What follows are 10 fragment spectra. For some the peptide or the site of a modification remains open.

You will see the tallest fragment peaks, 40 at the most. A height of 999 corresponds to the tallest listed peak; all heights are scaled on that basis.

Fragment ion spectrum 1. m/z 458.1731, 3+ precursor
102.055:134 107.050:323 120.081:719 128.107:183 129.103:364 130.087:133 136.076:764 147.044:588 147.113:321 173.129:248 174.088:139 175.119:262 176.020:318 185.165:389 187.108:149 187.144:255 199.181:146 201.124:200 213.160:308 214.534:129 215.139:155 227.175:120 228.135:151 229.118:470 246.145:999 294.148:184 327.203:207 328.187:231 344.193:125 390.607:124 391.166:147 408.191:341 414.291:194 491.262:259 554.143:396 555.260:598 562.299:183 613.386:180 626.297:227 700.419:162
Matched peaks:
- y(1), 147.11
- y(2), 294.15
- y(3), 408.19
- y(4), 555.26
- y(5), 626.30
- y(1)-H2O, 129.10
- y(1)-NH3, 130.09
- y(3)-CH4SO, 344.19
- y(3)-NH3, 391.17
- y(4)-CH4SO, 491.26
- y(5)-CH4SO, 562.30
- a(2), 174.09
- imm(F), 120.08
- imm(Y), 136.08
Best hit: NSLESYAFNM[Oxidation]K and an iron(III) ion in place of three protons (+52.911 Da), position not fixed by the fragments
Probability correct: 90%
Protein match: Heat shock cognate 71 kDa protein (HSPA8, P11142) | Protein positions: 540-550 | Observed mass: 1371.497 Da

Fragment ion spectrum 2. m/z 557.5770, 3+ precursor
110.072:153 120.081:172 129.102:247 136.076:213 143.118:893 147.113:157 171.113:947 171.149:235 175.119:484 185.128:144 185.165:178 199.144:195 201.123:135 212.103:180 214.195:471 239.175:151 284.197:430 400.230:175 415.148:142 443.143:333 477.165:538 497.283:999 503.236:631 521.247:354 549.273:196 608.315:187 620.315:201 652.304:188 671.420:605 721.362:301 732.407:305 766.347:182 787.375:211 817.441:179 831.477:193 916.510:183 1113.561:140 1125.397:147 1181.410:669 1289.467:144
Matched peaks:
- y(1), 175.12
- y(4), 400.23
- y(5), 497.28
- y(10), 1125.40
- b(2), 171.11
- b(3), 284.20
- a(2), 143.12
- imm(Y), 136.08
Best hit: VALVYGQM[Oxidation]NEPPGAR with an iron(III) ion in place of three protons (+52.911 Da); the site is not settled
Probability correct: 40%
Observed mass: 1669.709 Da

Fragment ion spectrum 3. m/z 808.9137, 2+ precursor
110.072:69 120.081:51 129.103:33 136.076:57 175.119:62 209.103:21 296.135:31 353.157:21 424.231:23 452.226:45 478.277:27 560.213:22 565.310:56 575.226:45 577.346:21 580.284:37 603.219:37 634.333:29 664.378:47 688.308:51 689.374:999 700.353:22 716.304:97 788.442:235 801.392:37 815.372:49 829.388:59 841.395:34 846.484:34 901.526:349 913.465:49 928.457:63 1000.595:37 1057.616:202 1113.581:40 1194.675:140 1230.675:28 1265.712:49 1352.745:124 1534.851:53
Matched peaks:
- y(1), 175.12
- y(4), 478.28
- y(7), 689.37
- y(8), 788.44
- y(9), 901.53
- y(10), 1000.60
- y(11), 1057.62
- y(12), 1194.68
- y(13), 1265.71
- y(14), 1352.75
- b(5), 560.21
- b(7), 716.30
- b(8), 829.39
- b(9), 928.46
- a(7), 688.31
- a(8), 801.39
- AH internal, 209.10
- SAH internal, 296.14
- SAHG internal, 353.16
- imm(H), 110.07
- imm(F), 120.08
Best hit: LC[Trioxidation]SAHGVLVPGGFGVR
Probability correct: 90%
Modifications: trioxidation on C2 | Molecular formula: C70H113N21O21S | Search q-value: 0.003 | Protein match: CTP synthase 1 (CTPS1, P17812) | Protein positions: 361-376 | Observed mass: 1615.813 Da | Order not fixed by the main ion series: L1-C2, P10-G12, F13-V15

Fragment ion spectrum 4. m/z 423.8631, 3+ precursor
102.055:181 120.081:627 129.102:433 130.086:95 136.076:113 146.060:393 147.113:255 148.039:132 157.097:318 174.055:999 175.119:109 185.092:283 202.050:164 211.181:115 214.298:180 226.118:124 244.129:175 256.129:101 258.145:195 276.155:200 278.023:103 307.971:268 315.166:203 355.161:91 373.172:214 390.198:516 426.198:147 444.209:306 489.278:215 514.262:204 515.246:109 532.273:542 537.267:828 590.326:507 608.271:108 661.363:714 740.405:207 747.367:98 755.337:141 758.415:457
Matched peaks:
- y(1), 147.11
- y(2), 276.16
- y(3), 390.20
- y(4), 537.27
- y(5), 755.34
- b(2), 244.13
- b(3), 315.17
- b(4), 444.21
- b(5), 515.25
- y(1)-H2O, 129.10
- y(1)-NH3, 130.09
- y(2)-H2O, 258.15
- y(3)-NH3, 373.17
- b(2)-H2O, 226.12
- b(4)-H2O, 426.20
- imm(E), 102.06
- imm(F), 120.08
Best hit: KDAEAW[Dioxidation]FNEK
Probability correct: 90%
Modifications: dioxidation on W6 | Molecular formula: C56H80N14O20 | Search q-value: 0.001 | Observed mass: 1268.567 Da | Order not fixed by the main ion series: K1-D2

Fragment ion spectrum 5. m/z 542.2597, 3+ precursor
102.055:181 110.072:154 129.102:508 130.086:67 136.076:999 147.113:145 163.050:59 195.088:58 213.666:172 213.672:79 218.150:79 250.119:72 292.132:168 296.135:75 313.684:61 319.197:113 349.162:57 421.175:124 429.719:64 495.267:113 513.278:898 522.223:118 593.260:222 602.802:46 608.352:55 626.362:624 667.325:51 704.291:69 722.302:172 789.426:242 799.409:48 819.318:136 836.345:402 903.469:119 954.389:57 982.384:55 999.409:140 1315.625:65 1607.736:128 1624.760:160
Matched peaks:
- y(1), 147.11
- y(2), 218.15
- y(3), 319.20
- y(5), 513.28
- y(6), 626.36
- y(6)++, 313.68
- y(7), 789.43
- y(8), 903.47
- y(11)++, 602.80
- y(12)++, 667.33
- b(2), 292.13
- b(3), 421.18
- b(4), 522.22
- b(5), 593.26
- b(6), 722.30
- b(7), 836.35
- b(8), 999.41
- y(1)-H2O, 129.10
- y(1)-NH3, 130.09
- y(5)-H2O, 495.27
- y(6)-H2O, 608.35
- y(12)-H2O, 1315.63
- b(6)-H2O, 704.29
- b(7)-NH3, 819.32
- b(8)-NH3, 982.38
- precursor, 1624.76
- GH internal, 195.09
- GHT internal, 296.14
- imm(E), 102.06
- imm(H), 110.07
- imm(Y), 136.08
Best hit: M[Dioxidation]KETAENYLGHTAK
Probability correct: 90%
Modifications: dioxidation on M1 | Molecular formula: C68H109N19O25S | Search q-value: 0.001 | Protein match: Stress-70 protein, mitochondrial (HSPA9, P38646) | Protein positions: 174-187 | Observed mass: 1623.757 Da | Order not fixed by the main ion series: M1-K2, G10-H11

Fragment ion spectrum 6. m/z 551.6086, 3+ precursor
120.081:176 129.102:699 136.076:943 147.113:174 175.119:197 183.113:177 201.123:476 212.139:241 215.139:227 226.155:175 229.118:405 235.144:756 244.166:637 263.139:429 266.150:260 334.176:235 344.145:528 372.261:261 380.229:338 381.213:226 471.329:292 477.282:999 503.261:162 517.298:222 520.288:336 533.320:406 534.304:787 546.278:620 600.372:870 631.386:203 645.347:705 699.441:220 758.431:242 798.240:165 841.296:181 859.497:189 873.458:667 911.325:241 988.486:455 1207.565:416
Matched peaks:
- y(1), 147.11
- y(2), 244.17
- y(3), 372.26
- y(4), 471.33
- y(5), 600.37
- y(6), 699.44
- b(2), 263.14
- b(3), 334.18
- b(7), 841.30
- y(1)-H2O, 129.10
- y(2)-H2O, 226.16
- a(2), 235.14
- imm(Y), 136.08
Best hit: VYALPEDLVEVKPK and an iron(III) ion in place of three protons (+52.911 Da), position not fixed by the fragments
Probability correct: 90%
Protein match: Plastin-3 (PLS3, P13797) | Protein positions: 600-613 | Observed mass: 1651.804 Da

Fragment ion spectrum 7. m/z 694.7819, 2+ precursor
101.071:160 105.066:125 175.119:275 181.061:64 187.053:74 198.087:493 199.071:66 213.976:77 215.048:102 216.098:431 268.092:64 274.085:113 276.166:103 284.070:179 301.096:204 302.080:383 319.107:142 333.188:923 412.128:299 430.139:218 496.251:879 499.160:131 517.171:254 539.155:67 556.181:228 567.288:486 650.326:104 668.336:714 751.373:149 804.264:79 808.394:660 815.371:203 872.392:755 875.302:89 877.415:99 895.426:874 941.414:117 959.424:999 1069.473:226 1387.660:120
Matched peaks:
- y(1), 175.12
- y(2), 276.17
- y(3), 333.19
- y(4), 496.25
- y(5), 567.29
- y(6), 668.34
- y(7), 815.37
- y(8), 872.39
- y(9), 959.42
- b(2), 215.05
- b(3), 302.08
- b(4), 430.14
- b(5), 517.17
- y(6)-H2O, 650.33
- y(7)-CH4SO, 751.37
- y(8)-CH4SO, 808.39
- y(9)-CH4SO, 895.43
- y(9)-H2O, 941.41
- y(10)-H2O, 1069.47
- b(3)-H2O, 284.07
- b(4)-H2O, 412.13
- b(5)-H2O, 499.16
- b(6)-H2O, 556.18
- b(8)-H2O, 804.26
- b(9)-H2O, 875.30
- a(2), 187.05
- a(3), 274.09
- SQ-H2O internal, 198.09
- SQ internal, 216.10
- imm(Q), 101.07
Best hit: C[Pyro-carbamidomethyl]ASQSGM[Oxidation]TAYGTR
Probability correct: 75%
Observed mass: 1387.549 Da

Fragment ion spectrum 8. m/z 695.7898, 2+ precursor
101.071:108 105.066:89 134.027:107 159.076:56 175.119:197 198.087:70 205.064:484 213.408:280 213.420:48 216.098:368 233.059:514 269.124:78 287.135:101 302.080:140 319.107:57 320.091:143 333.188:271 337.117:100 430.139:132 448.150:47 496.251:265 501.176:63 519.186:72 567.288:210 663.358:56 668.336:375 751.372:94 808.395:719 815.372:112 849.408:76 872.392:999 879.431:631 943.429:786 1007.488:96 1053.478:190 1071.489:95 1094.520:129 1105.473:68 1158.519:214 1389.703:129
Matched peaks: no ion series assigned
Best hit: not identified
Observed mass: 1389.565 Da

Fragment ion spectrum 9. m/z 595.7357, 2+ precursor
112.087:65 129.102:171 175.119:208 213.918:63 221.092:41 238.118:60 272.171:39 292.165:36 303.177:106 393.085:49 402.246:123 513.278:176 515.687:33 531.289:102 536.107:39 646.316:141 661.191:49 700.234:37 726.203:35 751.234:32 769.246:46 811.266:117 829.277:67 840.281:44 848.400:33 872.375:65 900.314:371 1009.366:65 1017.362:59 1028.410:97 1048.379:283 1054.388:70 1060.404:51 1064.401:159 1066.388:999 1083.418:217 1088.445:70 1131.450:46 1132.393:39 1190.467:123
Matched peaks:
- y(1), 175.12
- y(2), 303.18
- y(3), 402.25
- y(4), 531.29
- y(5), 646.32
- b(2), 292.17
- y(4)-H2O, 513.28
- precursor, 1190.47
- imm(R-NH3), 112.09
Best hit: YKAEDEVQR with an iron(III) ion in place of three protons (+52.911 Da); the site is not settled
Probability correct: 90%
Observed mass: 1189.457 Da

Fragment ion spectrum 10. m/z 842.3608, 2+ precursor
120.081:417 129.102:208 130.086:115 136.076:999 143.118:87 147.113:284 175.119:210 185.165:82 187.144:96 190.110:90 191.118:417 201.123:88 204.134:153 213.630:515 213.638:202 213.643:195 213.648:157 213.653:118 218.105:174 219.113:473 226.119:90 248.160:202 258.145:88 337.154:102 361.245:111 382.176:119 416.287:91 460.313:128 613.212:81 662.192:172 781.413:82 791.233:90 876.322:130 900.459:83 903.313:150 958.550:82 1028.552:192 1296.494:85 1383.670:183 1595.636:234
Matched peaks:
- y(1), 147.11
- y(2), 248.16
- y(3), 361.25
- y(4), 460.31
- y(7), 781.41
- b(2), 219.11
- b(3), 382.18
- b(7), 903.31
- y(1)-H2O, 129.10
- y(1)-NH3, 130.09
- a(2), 191.12
- IS internal, 201.12
- imm(F), 120.08
- imm(Y), 136.08
Best hit: AFYPEEISSM[Oxidation]VLTK with an iron(III) ion in place of three protons (+52.911 Da) (unlocalised)
Probability correct: 90%
Observed mass: 1682.707 Da

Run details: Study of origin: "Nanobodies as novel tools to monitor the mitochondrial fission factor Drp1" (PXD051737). The sample comes from Homo sapiens. Digestion enzyme: trypsin. The experiment used Q Exactive HF as its mass spectrometer. Charge deconvolution was applied to those fragments whose charge was readable.